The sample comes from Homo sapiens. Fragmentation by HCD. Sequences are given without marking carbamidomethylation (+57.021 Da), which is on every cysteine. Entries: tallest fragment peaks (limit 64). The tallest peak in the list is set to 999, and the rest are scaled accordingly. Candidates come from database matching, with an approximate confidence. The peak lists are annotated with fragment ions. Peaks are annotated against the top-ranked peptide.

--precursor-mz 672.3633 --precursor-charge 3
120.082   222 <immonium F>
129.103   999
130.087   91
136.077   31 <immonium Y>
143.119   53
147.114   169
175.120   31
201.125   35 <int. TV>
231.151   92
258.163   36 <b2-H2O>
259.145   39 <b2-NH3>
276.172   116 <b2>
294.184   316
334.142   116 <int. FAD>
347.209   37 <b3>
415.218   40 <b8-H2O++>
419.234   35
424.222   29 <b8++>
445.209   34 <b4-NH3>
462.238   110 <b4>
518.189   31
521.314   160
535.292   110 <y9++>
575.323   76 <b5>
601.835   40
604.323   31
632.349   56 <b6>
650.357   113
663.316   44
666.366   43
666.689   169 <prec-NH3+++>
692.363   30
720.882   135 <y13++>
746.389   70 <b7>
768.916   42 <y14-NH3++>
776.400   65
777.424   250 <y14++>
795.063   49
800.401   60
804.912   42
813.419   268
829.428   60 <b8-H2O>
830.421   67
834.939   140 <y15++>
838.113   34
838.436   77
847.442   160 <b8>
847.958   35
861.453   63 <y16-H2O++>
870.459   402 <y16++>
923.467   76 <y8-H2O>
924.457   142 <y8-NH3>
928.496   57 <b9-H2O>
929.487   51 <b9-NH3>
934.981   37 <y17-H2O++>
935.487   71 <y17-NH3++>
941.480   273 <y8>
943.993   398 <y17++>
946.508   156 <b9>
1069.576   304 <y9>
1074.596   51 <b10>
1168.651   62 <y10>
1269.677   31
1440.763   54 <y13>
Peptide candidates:
- KFADIGNTVKKQYEGGIF: very strong, 99%
Mods: none | Precursor error: +7.8 ppm | Intensity explained: 59% | From protein: Uridine 5'-monophosphate synthase (UMPS, P11172) | Organism: Homo sapiens | Residues the ladder does not order: K11-F18